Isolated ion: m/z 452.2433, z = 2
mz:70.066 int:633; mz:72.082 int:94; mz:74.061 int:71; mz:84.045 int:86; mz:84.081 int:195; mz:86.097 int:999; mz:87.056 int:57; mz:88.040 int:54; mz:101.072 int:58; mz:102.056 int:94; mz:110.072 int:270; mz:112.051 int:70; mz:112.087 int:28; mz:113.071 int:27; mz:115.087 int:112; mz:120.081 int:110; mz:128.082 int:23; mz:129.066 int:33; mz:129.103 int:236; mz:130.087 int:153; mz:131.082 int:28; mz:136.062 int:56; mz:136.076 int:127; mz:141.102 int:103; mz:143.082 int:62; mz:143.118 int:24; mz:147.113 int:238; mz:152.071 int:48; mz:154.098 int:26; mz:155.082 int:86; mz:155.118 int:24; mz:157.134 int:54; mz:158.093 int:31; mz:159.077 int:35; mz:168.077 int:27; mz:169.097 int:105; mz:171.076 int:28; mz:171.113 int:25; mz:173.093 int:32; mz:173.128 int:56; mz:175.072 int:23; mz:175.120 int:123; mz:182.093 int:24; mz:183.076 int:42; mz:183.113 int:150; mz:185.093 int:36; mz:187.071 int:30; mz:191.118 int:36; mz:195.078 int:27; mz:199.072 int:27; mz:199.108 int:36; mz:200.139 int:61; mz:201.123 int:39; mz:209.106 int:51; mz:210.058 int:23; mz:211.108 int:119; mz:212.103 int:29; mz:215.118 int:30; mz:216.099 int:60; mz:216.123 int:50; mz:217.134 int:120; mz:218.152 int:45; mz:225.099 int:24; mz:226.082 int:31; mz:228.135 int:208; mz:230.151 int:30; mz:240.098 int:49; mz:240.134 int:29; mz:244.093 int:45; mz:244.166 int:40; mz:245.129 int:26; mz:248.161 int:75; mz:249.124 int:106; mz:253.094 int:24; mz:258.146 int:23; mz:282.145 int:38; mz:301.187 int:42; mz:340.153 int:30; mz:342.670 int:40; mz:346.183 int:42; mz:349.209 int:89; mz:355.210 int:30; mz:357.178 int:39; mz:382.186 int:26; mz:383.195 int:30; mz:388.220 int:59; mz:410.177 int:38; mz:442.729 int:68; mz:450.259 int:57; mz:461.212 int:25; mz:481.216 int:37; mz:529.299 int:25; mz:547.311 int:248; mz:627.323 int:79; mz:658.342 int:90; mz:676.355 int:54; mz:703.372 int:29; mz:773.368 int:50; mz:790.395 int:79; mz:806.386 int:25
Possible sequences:
  LNEPTTTK | 99%
Molecular formula: C38H66N10O15
Calculated mass: 902.4709 Da
Explained intensity: 53%
Backbone bonds with an ion: 7 of 7
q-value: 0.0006
Protein match: DUF1279 domain-containing protein (CELE_Y56A3A.22, Q9U237)
Protein positions: 244-251
Organism: Caenorhabditis elegans
Measured neutral mass: 902.472 Da
Peak annotations: imm(P) (70.066), imm(T) (74.061), imm(E-18) (84.045), imm(K-17) (84.081), imm(L/I) (86.097), imm(N) (87.056), imm(E) (102.056), y1-18 (129.103), y1-17 (130.087), y1 (147.113), internal PT-28 (171.113), internal PT (199.108), a2 (200.139), b2-17 (211.108), internal NE-28 (216.099), internal NE-18 (226.082), b2 (228.135), y2-18 (230.151), internal NE (244.093), y2 (248.161), b3-17 (340.153), y3 (349.209), b3 (357.178), y4 (450.259), y5-18 (529.299), y5 (547.311), y6-18 (658.342), y6 (676.355), y7-17 (773.368), y7 (790.395)

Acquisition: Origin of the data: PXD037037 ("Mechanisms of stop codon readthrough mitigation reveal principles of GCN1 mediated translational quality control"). Species in the dataset: Caenorhabditis elegans and Homo sapiens. The study examines how metazoan cells clear proteins made by stop codon readthrough into the 3′UTR, involving the BAG6 chaperone complex and the ribosome collision sensor GCN1. Proteomics covers affinity pull-downs (GFP-Trap interactome and mRNA pull-down of a YFP reporter) from C. elegans and samples from human HEK293 cells. Proteins were subjected to digestion with trypsin. Fragmentation: HCD; instrument: Q Exactive HF.